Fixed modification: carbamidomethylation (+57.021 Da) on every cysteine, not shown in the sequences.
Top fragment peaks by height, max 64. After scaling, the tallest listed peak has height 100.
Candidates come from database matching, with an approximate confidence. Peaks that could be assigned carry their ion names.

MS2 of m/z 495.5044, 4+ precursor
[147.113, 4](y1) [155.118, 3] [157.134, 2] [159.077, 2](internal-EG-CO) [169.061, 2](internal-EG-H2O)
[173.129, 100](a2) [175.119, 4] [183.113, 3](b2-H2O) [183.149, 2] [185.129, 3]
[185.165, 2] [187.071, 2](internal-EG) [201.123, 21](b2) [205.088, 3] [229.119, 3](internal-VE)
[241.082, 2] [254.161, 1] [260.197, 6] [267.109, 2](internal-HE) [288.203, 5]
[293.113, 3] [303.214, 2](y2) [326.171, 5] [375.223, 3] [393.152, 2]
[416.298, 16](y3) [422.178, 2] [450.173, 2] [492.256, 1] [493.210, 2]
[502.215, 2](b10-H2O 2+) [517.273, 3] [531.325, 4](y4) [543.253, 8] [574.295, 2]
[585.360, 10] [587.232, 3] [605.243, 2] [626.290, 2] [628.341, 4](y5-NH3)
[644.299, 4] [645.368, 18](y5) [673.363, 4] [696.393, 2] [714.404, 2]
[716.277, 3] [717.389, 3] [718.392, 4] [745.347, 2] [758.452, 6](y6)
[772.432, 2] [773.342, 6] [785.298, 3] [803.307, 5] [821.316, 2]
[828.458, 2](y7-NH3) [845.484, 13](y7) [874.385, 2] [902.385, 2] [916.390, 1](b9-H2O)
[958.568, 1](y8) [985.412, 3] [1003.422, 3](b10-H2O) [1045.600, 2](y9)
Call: TVEGSGHHESISINDLRK
Confidence: very strong, 99%
Competing matches: none
Formula: C82H135N27O30
Calculated mass: 1977.9868 Da
Bond coverage: 10 of 17
Neutral mass: 1977.988 Da

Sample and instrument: The peptides come from proteins digested with trypsin. Mass spectrometer: Q Exactive.